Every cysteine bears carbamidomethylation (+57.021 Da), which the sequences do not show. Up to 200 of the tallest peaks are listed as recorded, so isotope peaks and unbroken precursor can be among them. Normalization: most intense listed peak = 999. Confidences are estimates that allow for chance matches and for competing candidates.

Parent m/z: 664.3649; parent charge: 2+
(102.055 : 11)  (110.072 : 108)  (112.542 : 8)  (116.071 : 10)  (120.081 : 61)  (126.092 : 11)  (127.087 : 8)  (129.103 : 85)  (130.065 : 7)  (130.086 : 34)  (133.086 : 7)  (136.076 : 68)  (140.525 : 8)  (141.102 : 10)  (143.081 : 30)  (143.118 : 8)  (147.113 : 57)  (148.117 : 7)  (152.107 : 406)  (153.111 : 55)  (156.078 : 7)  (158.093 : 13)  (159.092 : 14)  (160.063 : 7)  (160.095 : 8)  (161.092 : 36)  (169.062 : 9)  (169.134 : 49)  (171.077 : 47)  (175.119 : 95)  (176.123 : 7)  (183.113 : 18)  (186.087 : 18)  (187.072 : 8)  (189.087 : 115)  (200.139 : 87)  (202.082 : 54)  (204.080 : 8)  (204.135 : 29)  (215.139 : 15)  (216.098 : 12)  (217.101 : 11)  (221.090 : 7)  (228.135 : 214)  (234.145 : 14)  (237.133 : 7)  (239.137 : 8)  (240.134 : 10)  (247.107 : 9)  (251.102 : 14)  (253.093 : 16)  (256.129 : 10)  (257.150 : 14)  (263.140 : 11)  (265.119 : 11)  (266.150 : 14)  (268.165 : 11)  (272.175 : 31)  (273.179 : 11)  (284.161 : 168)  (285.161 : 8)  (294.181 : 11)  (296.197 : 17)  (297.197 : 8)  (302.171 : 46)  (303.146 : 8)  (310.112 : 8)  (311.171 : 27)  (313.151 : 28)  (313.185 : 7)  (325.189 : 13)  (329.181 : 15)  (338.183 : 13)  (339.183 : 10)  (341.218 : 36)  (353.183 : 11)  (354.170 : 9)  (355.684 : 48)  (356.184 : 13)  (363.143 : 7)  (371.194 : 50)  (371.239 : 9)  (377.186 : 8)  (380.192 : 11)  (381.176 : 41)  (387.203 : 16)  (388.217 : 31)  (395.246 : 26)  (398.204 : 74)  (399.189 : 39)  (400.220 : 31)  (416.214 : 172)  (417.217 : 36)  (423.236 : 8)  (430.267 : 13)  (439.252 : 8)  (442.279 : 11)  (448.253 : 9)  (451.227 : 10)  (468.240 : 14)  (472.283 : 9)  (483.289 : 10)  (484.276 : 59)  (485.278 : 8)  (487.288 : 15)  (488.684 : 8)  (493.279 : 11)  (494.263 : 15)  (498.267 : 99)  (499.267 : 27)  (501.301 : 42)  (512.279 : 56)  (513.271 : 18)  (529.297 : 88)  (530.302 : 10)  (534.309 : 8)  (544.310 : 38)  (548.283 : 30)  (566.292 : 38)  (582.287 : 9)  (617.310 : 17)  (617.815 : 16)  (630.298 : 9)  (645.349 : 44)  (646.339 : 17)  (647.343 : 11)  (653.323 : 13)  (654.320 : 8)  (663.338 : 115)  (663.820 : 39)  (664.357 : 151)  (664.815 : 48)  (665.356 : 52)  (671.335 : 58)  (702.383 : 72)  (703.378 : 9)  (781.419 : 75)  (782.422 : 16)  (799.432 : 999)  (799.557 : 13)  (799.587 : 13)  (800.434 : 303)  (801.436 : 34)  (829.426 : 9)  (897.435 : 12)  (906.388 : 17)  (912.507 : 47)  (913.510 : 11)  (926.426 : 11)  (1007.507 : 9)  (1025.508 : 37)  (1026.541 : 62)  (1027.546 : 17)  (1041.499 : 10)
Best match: STLNIPGTGGK[Crotonyl]SK
Confidence: 99%
Elemental formula: C57H98N16O20
Mass error: +0.7 ppm
Intensity explained: 53%
Backbone bonds with an ion: 10 of 12
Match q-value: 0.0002
From protein: Translation initiation factor IF-2 (infB, P0A706)
Residues: 67-79
Species: Escherichia coli
Assignments:
ion	m/z
y1-18	129.103
y1-17	130.086
y1	147.113
y1 13C	148.117
a2	161.092
b2-18	171.077
b2	189.087
internal LN-28	200.139
internal TL	215.139
internal GTG	216.098
internal LN	228.135
y2	234.145
internal PGT	256.129
internal IPG	268.165
b3-18	284.161
b3-18 13C	285.161
b3	302.171
internal GGK[Crotonyl]	311.171
internal PGTG	313.151
internal NIP	325.189
internal TLN	329.181
internal LNI	341.218
a4	388.217
b4-18	398.204
b4-17	399.189
y8^2+	400.220
b4	416.214
b4 13C	417.217
y3	430.267
y9-17^2+	448.253
y4	487.288
a5	501.301
b5	529.297
b5 13C	530.302
y5	544.310
internal PGTGGK[Crotonyl]	566.292
y7	702.383
y8-18	781.419
y8-18 13C	782.422
y8	799.432
y8 13C	800.434
y8 13C2	801.436
y9	912.507
y9 13C	913.510

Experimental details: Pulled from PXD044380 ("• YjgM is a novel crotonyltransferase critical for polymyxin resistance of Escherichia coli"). The sample was obtained from Escherichia coli. Experimental condition: material: whole-cell protein; genotype: wild type; extract: crotonyl-lysine peptide enrichment. For digestion, trypsin was used. Precursors were fragmented using HCD; instrument: Q Exactive.